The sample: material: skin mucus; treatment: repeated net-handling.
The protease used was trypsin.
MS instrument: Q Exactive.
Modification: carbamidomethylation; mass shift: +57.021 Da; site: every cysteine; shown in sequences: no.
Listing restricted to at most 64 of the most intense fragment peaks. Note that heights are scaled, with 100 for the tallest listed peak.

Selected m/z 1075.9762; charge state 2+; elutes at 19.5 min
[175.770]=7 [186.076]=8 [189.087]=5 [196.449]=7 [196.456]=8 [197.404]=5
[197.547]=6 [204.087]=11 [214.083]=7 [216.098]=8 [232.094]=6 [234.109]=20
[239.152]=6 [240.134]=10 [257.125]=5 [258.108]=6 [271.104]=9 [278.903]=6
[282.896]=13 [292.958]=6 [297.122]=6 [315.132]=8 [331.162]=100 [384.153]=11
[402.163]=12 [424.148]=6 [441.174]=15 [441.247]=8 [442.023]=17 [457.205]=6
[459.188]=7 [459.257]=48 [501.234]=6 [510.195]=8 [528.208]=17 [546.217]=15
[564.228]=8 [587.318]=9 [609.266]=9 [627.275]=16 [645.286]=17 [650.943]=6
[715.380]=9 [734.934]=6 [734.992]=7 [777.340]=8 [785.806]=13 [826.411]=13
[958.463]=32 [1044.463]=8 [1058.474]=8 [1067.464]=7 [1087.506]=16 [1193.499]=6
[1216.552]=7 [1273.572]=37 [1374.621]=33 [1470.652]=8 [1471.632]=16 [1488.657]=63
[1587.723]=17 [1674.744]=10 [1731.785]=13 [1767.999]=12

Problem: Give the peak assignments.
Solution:
* 234.109 = y2 +SQ
* 331.162 = y3 +P
* 459.257 = y4 +K
* 587.318 = y5 +Q
* 715.380 = y6 +Q
* 958.463 = y8 +DQ
* 1087.506 = y9 +E
* 1216.552 = y10 +E
* 1273.572 = y11 +G
* 1374.621 = y12 +T
* 1488.657 = y13 +N
* 1587.723 = y14 +V
* 1674.744 = y15 +S
* 1731.785 = y16 +G
* 189.087 = b2 +ST
* 564.228 = b7
* 777.340 = b9 +VN
* 1193.499 = b13
* 216.098 = y2-H2O
* 441.247 = y4-H2O
* 826.411 = y7-NH3
* 1470.652 = y13-H2O
* 1471.632 = y13-NH3
* 258.108 = b3-H2O
* 315.132 = b4-H2O
* 402.163 = b5-H2O
* 459.188 = b6-H2O
* 546.217 = b7-H2O
* 645.286 = b8-H2O
* 1067.464 = precursor-NH3²⁺
* 214.083 = internal SGS-H2O
* 232.094 = internal SGS
* 257.125 = internal QQ

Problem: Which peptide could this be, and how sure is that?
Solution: STSGSGSVNTGEEDQQQKPSQ
Chance of being right: 99%